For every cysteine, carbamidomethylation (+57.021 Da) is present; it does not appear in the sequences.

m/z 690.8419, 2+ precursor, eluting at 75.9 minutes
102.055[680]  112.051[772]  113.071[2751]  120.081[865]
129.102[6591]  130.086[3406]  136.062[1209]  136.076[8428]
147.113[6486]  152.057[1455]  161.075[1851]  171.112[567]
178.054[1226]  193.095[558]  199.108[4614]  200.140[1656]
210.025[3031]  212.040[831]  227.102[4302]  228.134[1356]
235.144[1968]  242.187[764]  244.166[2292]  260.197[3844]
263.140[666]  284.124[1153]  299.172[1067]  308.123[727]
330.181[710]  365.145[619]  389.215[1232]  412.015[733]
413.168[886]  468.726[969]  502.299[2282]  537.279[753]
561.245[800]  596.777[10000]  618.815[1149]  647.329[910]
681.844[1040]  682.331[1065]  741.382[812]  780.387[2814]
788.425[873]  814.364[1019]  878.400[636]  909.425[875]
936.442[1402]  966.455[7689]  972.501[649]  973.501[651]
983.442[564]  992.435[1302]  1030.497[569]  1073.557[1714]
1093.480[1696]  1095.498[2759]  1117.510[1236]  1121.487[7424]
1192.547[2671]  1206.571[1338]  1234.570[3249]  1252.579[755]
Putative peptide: SGYGLDRENELK (confidence 99%)
Molecular formula: C58H93N17O22; Precursor mass error: +0.8 ppm; Intensity explained: 41%; Taxon: Staphylococcus aureus; Observed mass: 1379.669 Da; Order not fixed by the main ion series: L5-D6, R7-E8
Assigned peaks: 102.055 [imm E]; 129.102 [y1-H2O]; 130.086 [y1-NH3]; 136.076 [imm Y]; 147.113 [y1]; 242.187 [y2-H2O]; 260.197 [y2]; 308.123 [b3]; 365.145 [b4]; 537.279 [y9^2]; 561.245 [b10^2]; 618.815 [y10^2]; 647.329 [y11^2]; 681.844 [parent-H2O^2]; 682.331 [parent-NH3^2]; 788.425 [y6]; 878.400 [b8]; 992.435 [b9]; 1073.557 [y9]; 1121.487 [b10]; 1206.571 [a11]; 1234.570 [b11]

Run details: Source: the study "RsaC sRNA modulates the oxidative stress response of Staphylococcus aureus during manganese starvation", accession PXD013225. Origin (species): Staphylococcus aureus. The sample: material: cytoplasmic proteins; method: label-free nanoLC-MS/MS. The digestion used trypsin.